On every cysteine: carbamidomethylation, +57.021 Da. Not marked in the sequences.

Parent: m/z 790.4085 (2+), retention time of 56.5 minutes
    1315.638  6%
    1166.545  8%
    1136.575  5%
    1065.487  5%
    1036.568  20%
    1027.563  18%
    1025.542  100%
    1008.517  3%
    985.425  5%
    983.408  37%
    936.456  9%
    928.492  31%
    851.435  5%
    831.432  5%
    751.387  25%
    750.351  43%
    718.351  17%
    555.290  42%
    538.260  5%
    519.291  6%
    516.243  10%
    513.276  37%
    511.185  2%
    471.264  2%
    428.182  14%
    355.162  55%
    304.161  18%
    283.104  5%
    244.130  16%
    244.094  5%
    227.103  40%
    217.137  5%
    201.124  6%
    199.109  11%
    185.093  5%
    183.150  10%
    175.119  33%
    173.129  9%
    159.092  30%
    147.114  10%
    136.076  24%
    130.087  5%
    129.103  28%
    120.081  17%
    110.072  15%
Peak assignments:
| m/z | ion |
|---|---|
| 175.119 | y1 |
| 555.290 | y5 |
| 718.351 | y6 |
| 831.432 | y7 |
| 928.492 | y8 |
| 513.276 | y9^2+ |
| 201.124 | b2 |
| 1025.542 | b9 |
| 1136.575 | y10-NH3 |
| 1008.517 | b9-NH3 |
| 173.129 | a2 |
| 355.162 | int. PEQ |
| 471.264 | int. PPIY |
| 136.076 | Imm-Y |
Proposed sequence: SLPEQPPIYPPADR [high, 99%]
Modified residues: none
Chemical formula: C72H110N18O22
Monoisotopic mass: 1578.8042 Da
Mass error: -1.1 ppm
Intensity explained: 46%
Bonds covered: 7 of 13
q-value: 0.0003
Organism: Arabidopsis thaliana
Measured neutral mass: 1578.802 Da

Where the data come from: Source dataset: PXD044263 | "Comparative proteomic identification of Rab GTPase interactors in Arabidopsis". The sample derives from Arabidopsis thaliana. Conditions of this sample: strain: Col-0; material: roots; treatment: naphthyl acetic acid; dose: 5 µM; time: 3 days after treatment (17 days growth); medium: 0.3x Murashige and Skoog, 1% sucrose, liquid; extract: anti-GFP co-immunoprecipitation of crosslinked microsomes. The proteins were cleaved with trypsin. Tandem mass spectra were obtained on Q Exactive.